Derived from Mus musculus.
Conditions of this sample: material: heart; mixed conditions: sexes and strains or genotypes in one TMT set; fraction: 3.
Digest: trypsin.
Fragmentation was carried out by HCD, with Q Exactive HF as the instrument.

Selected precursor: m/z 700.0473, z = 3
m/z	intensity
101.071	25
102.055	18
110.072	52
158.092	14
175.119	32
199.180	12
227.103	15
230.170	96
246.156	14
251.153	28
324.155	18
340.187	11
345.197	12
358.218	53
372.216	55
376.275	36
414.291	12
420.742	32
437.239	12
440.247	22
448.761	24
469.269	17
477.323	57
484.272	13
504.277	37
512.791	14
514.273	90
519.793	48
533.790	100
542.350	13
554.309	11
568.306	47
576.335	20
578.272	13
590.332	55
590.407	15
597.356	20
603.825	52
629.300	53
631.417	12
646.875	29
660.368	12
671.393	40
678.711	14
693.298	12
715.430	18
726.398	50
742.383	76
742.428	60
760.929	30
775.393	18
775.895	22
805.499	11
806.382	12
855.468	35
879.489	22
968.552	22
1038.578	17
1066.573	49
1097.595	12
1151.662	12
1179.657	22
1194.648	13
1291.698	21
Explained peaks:
102.055: imm E
158.092: y1-NH3
175.119: y1
230.170: cleaved tag
246.156: y2
251.153: b2++
324.155: internal EPP
340.187: internal LEP
345.197: b1
372.216: b4++
420.742: b5++
437.239: internal LEPP
469.269: b6++
484.272: b2-NH3
514.273: y5-CH4SO
533.790: b7++
578.272: y5
590.332: b8++
597.356: b3-NH3
629.300: y6-CH4SO
646.875: b9++
678.711: parent-CH4SO+++
693.298: y6
726.398: b4-NH3
742.383: y7-CH4SO
760.929: b11++
806.382: y7
855.468: y8-CH4SO
968.552: y9-CH4SO
1038.578: a7
1066.573: b7
1097.595: y10-CH4SO
1151.662: a8
1179.657: b8
1194.648: y11-CH4SO
1291.698: y12-CH4SO
Top candidate: [TMT6plex]-DRLEPPELILDANM[Oxidation]AR (near certain, 99%)
Modified residues: a TMT 6/10/11-plex tag on the N-terminus and oxidation on M14; Molecular formula: C87[13C]4H153N24[15N]O29S; Mass error: +5.2 ppm; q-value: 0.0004; Protein match: Titin (Ttn, A2ASS6); Taxon: Mus musculus; Measured neutral mass: 2097.120 Da; Residues the ladder does not order: L3-E4, A12-M14